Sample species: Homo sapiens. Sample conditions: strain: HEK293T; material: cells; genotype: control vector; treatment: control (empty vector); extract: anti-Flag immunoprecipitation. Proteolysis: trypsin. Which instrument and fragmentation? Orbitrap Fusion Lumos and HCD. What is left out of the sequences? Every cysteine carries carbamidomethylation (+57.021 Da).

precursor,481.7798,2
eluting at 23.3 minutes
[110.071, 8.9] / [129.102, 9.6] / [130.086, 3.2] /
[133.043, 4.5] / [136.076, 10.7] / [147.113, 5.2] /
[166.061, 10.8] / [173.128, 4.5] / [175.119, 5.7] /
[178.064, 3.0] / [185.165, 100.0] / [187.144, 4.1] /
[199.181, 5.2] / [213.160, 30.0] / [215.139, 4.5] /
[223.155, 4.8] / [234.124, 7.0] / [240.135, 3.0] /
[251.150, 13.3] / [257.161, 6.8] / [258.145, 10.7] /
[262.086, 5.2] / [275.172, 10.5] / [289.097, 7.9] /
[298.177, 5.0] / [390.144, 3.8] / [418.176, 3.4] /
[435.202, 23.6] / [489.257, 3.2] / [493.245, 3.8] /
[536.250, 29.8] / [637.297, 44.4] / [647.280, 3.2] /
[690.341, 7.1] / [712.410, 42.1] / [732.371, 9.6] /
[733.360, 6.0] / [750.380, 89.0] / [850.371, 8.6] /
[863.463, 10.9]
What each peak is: 175.12 y1, 712.41 y7, 251.15 b2, 223.16 a2, 110.07 imm H
Best candidate: LHLGPNVGR (prob. 85%); or other (prob. 15%)
PTMs: none
Formula: C42H71N15O11
Theoretical neutral mass: 961.5457 Da
Bond coverage: 2 of 8
Protein: Signal peptide peptidase-like 3 (SPPL3, Q8TCT6)
Location: 235-243
Species: Homo sapiens
Measured neutral mass: 961.545 Da